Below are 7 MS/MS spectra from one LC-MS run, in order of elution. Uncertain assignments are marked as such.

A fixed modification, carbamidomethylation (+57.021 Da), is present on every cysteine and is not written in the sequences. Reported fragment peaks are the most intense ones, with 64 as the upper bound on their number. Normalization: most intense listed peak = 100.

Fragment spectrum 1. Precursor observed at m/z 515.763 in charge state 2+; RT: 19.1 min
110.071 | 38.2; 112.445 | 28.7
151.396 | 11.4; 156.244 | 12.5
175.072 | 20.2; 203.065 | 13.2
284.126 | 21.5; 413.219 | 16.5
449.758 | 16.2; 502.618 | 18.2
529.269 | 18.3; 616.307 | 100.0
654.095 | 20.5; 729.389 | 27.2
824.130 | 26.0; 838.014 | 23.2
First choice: DSVISTGSHK
Estimated probability: 90%
Lower-ranked matches: -
Mods: none | Elemental formula: C42H71N13O17 | From protein: YeeE/YedE family integral membrane protein (TPE_2674, S6A583) | Residues the ladder does not order: D1-S2, T6-K10
Assignments: 110.07 H immonium | 175.07 a2 | 203.07 b2 | 284.13 b3-H2O | 529.27 y5 | 616.31 y6 | 729.39 y7

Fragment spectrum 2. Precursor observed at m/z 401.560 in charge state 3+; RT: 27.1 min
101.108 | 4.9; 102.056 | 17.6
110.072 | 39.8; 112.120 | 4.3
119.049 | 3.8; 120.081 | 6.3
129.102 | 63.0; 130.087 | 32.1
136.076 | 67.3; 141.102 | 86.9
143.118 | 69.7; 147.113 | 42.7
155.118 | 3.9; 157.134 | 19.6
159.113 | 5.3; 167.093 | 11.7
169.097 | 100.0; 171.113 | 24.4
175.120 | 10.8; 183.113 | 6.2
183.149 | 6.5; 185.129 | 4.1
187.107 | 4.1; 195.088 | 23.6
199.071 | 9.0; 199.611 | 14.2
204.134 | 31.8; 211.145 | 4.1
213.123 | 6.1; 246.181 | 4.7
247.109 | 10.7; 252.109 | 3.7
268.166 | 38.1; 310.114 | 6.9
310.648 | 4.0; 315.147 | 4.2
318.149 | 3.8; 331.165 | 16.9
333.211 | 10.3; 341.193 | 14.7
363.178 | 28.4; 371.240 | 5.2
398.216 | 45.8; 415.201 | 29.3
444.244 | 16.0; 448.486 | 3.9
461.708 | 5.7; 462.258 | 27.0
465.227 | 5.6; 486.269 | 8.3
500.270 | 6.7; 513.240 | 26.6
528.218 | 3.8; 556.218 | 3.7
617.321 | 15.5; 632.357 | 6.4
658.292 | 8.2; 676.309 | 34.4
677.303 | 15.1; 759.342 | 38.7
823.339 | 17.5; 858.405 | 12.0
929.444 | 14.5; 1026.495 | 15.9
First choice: KIEEAGIESVK
Estimated probability: 90%
Lower-ranked matches: -
Mods: none | Elemental formula: C52H91N13O19 | From protein: DNA-directed RNA polymerase subunit beta' (rpoC, S5ZS96) | Residues the ladder does not order: K1-E4, G6-I7
Assignments: 101.11 a1 | 102.06 E immonium | 129.10 y1-H2O | 130.09 y1-NH3 | 147.11 y1 | 246.18 y2 | 333.21 y3 | 444.24 y4-H2O | 462.26 y4 | 500.27 b4 | 632.36 y6
Likely also present: IPAVM(ox)YDGHGK [z=3] - 204.13 y2 | 211.15 b2 | 341.19 y3 | 398.22 y4 | 513.24 y5 | 823.34 y7

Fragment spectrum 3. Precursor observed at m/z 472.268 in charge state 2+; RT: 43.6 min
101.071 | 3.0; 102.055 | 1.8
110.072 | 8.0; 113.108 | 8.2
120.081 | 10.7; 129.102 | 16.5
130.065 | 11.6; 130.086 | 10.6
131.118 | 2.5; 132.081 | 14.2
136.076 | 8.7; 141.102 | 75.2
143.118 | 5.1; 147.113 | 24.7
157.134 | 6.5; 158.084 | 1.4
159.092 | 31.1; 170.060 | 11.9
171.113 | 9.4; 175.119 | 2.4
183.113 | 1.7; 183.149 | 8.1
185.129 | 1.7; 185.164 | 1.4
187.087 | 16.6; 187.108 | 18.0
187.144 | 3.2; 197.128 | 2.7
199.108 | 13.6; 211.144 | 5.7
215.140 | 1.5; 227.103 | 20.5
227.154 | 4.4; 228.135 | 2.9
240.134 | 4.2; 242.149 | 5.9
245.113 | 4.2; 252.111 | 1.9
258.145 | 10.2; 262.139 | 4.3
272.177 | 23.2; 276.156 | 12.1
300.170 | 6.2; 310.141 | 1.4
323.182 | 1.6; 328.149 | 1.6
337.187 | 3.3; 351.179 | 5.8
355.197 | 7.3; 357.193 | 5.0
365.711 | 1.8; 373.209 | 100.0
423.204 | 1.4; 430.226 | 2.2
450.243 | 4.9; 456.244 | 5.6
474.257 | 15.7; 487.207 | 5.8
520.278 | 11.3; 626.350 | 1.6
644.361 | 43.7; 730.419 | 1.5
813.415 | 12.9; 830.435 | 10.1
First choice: LWGITPEK
Estimated probability: 99%
Lower-ranked matches: -
Mods: none | Elemental formula: C45H70N10O12 | From protein: Rhodanese domain-containing protein (TPE_1769, S6A0L5) | Residues the ladder does not order: none
Assignments: 102.06 E immonium | 129.10 y1-H2O | 130.09 y1-NH3 | 143.12 int(GI-CO) | 147.11 y1 | 159.09 W immonium | 171.11 int(GI) | 187.14 int(IT-CO) | 197.13 int(IT-H2O) | 199.11 int(TP) | 215.14 int(IT) | 227.10 int(PE) | 258.15 y2-H2O | 272.18 a2 | 276.16 y2 | 300.17 b2 | 310.14 int(TPE-H2O) | 328.15 int(TPE) | 355.20 y3-H2O | 357.19 b3 | 373.21 y3 | 456.24 y4-H2O | 474.26 y4 | 626.35 y6-H2O | 644.36 y6 | 813.42 y7-NH3 | 830.44 y7

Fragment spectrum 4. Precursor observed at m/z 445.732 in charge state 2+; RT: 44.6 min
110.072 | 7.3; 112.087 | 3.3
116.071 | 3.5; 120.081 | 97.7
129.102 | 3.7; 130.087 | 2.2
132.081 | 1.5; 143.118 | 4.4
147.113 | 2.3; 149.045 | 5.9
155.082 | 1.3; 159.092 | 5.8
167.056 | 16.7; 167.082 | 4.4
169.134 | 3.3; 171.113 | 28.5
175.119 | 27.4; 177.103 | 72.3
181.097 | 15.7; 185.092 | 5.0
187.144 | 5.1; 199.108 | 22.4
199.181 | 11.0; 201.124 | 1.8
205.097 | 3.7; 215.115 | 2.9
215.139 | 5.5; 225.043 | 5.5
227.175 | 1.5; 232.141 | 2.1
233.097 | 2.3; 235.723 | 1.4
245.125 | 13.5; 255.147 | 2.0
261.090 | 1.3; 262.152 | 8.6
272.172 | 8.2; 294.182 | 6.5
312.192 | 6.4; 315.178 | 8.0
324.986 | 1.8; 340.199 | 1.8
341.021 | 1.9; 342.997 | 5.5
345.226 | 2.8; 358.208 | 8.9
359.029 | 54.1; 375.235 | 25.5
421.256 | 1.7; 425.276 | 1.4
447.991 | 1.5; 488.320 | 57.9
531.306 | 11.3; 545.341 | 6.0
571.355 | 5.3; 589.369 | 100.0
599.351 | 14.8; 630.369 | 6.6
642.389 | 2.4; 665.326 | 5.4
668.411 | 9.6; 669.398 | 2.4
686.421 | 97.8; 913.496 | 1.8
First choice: EMVWLGR
Estimated probability: 90%
Lower-ranked matches: -
Mods: none | Elemental formula: C40H63N11O10S | From protein: Carboxylesterase (TPE_0784, S5ZT34) | Residues the ladder does not order: E1-M2
Assignments: 112.09 R-NH3 immonium | 159.09 W immonium | 175.12 y1 | 215.12 y2-NH3 | 232.14 y2 | 233.10 a2 | 261.09 b2 | 345.23 y3 | 531.31 y4 | 630.37 y5
Likely also present: GFPTILSR [z=2] - 205.10 b2 | 262.15 y2 | 375.24 y3 | 488.32 y4 | 589.37 y5 | 686.42 y6

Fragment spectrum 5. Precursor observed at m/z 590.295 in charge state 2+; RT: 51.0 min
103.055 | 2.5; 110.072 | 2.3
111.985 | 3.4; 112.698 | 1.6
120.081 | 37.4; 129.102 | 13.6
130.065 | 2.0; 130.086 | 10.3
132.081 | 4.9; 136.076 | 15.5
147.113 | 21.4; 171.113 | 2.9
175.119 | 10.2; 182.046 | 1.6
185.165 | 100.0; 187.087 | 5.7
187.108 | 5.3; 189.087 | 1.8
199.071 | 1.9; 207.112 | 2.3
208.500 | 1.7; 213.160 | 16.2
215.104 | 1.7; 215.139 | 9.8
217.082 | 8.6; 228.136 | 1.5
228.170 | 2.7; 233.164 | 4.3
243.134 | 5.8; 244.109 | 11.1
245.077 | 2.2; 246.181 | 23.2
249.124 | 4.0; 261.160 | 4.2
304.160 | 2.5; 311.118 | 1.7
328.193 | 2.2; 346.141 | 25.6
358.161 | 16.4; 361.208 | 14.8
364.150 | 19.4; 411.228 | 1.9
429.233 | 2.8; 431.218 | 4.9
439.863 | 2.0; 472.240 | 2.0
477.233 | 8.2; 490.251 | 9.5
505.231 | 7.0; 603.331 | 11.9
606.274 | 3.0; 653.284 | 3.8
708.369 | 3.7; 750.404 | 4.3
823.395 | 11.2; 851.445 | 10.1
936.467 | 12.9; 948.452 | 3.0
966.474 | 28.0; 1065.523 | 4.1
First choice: GWLGLGYEER
Estimated probability: 90%
Lower-ranked matches: -
Mods: none | Elemental formula: C54H78N14O16 | From protein: Outer membrane protein assembly factor BamA (TPE_0344, S5ZS06) | Residues the ladder does not order: G1-W2, G4-L5, G6-E8
Assignments: 136.08 Y immonium | 175.12 y1 | 244.11 b2 | 304.16 y2 | 653.28 y5 | 823.40 y7 | 936.47 y8
Likely also present: LVDTFLEDVK [z=2] - 147.11 y1 | 213.16 b2 | 246.18 y2 | 361.21 y3 | 429.23 b4 | 490.25 y4 | 603.33 y5 | 750.40 y6 | 851.45 y7 | 966.47 y8

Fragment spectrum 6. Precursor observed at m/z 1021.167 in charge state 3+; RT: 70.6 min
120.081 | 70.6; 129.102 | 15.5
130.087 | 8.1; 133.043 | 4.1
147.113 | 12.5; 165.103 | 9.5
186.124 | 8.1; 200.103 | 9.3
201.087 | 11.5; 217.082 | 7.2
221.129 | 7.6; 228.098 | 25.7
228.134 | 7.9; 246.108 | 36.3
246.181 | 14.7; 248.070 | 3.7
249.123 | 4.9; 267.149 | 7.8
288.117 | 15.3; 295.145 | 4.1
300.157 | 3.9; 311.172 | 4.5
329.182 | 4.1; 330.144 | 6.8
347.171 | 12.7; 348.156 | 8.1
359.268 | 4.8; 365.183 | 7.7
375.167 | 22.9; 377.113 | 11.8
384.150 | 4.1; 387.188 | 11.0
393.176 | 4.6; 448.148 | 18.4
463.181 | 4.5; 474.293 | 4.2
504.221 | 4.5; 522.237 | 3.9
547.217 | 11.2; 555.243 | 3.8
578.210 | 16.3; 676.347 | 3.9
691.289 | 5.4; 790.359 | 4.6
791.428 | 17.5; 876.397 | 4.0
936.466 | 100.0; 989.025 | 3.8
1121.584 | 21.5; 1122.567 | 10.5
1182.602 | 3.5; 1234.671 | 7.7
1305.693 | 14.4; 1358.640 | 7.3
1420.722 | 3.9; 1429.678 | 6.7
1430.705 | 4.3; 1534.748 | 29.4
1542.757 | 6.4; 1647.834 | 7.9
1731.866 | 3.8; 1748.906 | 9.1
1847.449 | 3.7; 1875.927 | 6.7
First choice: SGTFFCSEAVVQTINDALGKPYSDDIVK
Estimated probability: 99%
Lower-ranked matches: -
Mods: only the fixed ones | Elemental formula: C135H209N33O46S | From protein: C_GCAxxG_C_C family protein (TPE_0928, S6A892) | Residues the ladder does not order: S1-T3, F5-Q12, G19-K20, P21-Y22, S23-D24
Assignments: 120.08 F immonium | 129.10 y1-H2O | 130.09 y1-NH3 | 133.04 C(cam) immonium | 147.11 y1 | 186.12 int(GK) | 201.09 int(EA) | 217.08 int(SE) | 221.13 int(TF-CO) | 228.10 b3-H2O | 228.13 int(VQ) | 246.11 b3 | 246.18 y2 | 248.07 int(CS) | 249.12 int(TF) | 267.15 int(FF-CO) | 288.12 int(SEA) | 295.15 int(FF) | 300.16 int(EAV) | 311.17 int(VQT-H2O) | 329.18 int(VQT) | 330.14 int(PYS-H2O) | 348.16 int(PYS) | 359.27 y3 | 365.18 a4 | 375.17 b4-H2O | 377.11 int(CSE) | 387.19 int(SEAV) | 393.18 b4 | 448.15 int(CSEA) | 463.18 int(PYSD) | 474.29 y4 | 522.24 b5-H2O | 578.21 int(PYSDD) | 676.35 y6 | 691.29 int(PYSDDI) | 936.47 y8 | 1121.58 y10 | 1234.67 y11 | 1305.69 y12 | 1420.72 y13 | 1534.75 y14 | 1647.83 y15 | 1731.87 y16-NH3 | 1748.91 y16

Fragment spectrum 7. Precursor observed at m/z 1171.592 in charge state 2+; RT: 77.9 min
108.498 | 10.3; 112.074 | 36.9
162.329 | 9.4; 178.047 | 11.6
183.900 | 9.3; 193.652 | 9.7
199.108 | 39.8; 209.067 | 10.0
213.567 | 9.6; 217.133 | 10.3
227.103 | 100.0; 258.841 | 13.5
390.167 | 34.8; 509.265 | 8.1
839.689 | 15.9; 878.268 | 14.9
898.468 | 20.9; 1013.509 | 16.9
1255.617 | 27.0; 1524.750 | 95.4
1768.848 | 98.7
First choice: LAPEYPFPTALEDLYNVYAR
Estimated probability: 60%
Lower-ranked matches: -
Assignments: 390.17 int(PEY) | 898.47 y7 | 1013.51 y8 | 1255.62 y10 | 1524.75 y13

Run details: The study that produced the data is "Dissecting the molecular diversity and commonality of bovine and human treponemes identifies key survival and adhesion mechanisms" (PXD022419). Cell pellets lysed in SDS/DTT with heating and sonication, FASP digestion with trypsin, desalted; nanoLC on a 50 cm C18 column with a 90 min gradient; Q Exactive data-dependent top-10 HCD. Recorded for this sample: organism: Treponema pedis; material: cell pellet. Enzyme: trypsin. The experiment used Q Exactive as its mass spectrometer.